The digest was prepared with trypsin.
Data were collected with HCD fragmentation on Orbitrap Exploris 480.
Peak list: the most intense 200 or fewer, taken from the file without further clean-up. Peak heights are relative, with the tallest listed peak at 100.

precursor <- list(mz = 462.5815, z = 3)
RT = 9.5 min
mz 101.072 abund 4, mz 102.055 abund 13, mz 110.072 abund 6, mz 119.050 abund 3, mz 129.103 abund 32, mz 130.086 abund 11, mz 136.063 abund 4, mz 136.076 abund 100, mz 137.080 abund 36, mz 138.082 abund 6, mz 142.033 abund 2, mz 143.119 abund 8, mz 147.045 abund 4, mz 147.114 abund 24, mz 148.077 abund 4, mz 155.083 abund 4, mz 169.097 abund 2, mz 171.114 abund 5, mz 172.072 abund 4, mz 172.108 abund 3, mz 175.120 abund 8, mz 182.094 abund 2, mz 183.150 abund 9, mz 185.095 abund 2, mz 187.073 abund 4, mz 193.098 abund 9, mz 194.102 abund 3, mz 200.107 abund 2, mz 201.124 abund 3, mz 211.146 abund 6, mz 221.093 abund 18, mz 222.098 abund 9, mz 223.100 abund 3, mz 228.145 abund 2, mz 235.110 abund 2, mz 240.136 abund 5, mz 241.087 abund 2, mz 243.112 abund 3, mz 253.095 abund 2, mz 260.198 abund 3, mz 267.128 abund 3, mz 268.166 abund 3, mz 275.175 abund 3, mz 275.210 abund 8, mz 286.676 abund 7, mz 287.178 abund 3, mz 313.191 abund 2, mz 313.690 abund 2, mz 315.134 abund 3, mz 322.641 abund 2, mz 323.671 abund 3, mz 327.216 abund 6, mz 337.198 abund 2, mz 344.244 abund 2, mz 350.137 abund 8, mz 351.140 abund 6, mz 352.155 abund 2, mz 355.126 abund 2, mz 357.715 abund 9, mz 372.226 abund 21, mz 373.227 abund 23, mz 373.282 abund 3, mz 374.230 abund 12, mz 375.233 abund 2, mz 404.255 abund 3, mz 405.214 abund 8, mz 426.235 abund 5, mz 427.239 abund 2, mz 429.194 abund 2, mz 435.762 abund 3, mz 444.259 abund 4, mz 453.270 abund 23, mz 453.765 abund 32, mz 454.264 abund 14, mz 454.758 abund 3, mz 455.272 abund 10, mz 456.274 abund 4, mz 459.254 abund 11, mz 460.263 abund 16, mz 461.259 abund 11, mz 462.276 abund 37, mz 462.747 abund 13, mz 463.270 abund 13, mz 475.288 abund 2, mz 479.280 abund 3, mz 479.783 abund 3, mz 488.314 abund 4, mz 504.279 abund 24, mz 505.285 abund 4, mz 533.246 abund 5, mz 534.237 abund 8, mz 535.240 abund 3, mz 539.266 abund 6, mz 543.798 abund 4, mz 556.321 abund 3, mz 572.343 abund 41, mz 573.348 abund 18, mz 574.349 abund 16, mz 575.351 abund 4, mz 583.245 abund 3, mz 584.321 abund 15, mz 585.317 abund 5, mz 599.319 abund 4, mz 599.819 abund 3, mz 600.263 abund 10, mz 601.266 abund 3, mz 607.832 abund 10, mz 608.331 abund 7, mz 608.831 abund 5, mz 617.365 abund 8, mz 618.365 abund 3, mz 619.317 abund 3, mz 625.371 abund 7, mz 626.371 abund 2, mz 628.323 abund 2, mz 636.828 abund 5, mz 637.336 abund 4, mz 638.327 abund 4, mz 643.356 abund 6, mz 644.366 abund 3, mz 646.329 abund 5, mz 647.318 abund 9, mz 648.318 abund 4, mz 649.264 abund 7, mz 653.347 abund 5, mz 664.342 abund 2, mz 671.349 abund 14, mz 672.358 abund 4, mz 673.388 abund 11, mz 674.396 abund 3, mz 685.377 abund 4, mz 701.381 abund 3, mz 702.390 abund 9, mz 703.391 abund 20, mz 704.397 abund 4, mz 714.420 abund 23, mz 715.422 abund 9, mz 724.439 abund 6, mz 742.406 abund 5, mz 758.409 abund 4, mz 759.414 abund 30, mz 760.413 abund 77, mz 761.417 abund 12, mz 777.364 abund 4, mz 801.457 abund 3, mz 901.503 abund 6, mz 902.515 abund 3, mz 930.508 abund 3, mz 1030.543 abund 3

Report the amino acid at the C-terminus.
K, lysine.

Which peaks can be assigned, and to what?
y1 = 147.114, y2 = 275.210, y3 = 404.255, y4 = 475.288, y5 = 572.343, y5++ = 286.676, y6 = 673.388, y6++ = 337.198, y8 = 901.503, y9 = 1030.543, y12++ = 636.828, b2 = 171.114, b6 = 600.263, y1-H2O = 129.103, y1-NH3 = 130.086, y11-H2O++ = 599.319, y12-NH3++ = 628.323, b6-NH3 = 583.245, a2 = 143.119, imm E = 102.055, y5++ isotope = 287.178, y5 isotope = 573.348, y11-H2O++ isotope = 599.819, b6 isotope = 601.266, y12++ isotope = 637.336, y6 isotope = 674.396

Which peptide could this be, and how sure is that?
  IGNAEDLTPAEKK (confidence 99%)
Likely interfering peptide: RAVQESPIVTER, charge 3, m/z 462.26; its peaks: y1 = 175.120, b2 = 228.145, b3 = 327.216, y3 = 405.214, b4 = 455.272, y4 = 504.279, b5 = 584.321, y5 = 617.365, b6 = 671.349, y6 = 714.420